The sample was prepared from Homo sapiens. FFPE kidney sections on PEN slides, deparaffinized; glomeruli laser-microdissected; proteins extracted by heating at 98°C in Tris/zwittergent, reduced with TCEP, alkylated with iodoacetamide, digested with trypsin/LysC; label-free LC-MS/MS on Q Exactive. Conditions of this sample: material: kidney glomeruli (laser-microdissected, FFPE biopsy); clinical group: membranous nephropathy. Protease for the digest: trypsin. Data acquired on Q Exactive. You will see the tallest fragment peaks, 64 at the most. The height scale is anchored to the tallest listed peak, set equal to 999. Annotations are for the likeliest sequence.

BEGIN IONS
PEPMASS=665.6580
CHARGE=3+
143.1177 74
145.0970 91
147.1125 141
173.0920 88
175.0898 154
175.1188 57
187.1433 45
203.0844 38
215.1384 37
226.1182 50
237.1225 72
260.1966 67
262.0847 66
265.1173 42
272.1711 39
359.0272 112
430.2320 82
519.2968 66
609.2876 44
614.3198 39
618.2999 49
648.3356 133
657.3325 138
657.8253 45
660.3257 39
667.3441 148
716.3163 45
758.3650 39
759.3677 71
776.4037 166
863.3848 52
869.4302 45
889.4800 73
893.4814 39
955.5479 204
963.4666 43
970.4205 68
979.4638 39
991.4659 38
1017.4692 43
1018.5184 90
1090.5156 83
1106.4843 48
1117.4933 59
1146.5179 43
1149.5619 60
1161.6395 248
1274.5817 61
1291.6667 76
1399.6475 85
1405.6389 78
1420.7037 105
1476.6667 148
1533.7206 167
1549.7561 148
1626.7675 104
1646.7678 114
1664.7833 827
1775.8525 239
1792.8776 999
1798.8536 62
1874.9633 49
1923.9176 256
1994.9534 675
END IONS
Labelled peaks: 147.11 = y1+, 260.20 = y2+, 519.30 = y4+, 648.34 = y5+, 889.48 = y7+, 1018.52 = y8+, 1149.56 = y9+, 1291.67 = y10+, 1420.70 = y11+, 1549.76 = y12+, 1664.78 = y13+, 1792.88 = y14+, 1923.92 = y15+, 203.08 = b2+, 1106.48 = b9+, 1476.67 = b12+, 759.37 = y6-NH3+, 1646.77 = y13-H2O+, 1775.85 = y14-NH3+, 175.09 = a2+, 1994.95 = p+
Sequence: AMKDEEK[+14.0157]MELQEMQLK
Match confidence: toss-up
Lower-ranked matches: AMKDEEK[+14.0157]MEIQEMQLK, toss-up
Mass alone cannot separate the I and L versions.